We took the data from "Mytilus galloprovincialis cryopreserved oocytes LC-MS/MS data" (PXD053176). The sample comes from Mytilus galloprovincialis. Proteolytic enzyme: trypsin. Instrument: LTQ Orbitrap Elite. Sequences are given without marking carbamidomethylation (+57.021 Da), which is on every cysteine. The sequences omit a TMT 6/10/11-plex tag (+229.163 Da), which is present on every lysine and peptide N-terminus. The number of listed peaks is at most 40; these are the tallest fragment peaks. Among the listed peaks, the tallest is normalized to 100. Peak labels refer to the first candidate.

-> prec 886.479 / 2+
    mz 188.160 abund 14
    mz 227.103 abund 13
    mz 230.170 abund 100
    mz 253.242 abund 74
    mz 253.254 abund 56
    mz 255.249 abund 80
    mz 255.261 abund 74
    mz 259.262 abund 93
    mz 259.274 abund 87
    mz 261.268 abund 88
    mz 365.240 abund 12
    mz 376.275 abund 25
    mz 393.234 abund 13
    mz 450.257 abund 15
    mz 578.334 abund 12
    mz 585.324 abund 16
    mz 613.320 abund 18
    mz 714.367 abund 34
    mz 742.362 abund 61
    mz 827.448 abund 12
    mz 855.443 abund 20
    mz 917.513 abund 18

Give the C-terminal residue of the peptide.
K (lysine).

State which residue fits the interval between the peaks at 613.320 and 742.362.
Observed 129.042, residue mass 129.043, matched to glutamate (E).

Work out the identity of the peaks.
y(1) 376.275 | y(3) 578.334 | y(6) 917.513 | b(1) 393.234 | b(2) 450.257 | b(3) 613.320 | b(4) 742.362 | b(5) 855.443 | a(1) 365.240 | a(3) 585.324 | a(4) 714.367 | a(5) 827.448 | cleaved tag 230.170

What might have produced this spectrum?
YGYELPEISDK
Confidence: high

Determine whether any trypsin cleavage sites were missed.
Missed sites: 0.

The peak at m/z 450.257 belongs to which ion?
Peak m/z 450.257 -> b(2): the first 2 residues (YG), charge 1+.

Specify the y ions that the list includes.
y1, y3 and y6.

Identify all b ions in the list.
b1, b2, b3, b4 and b5.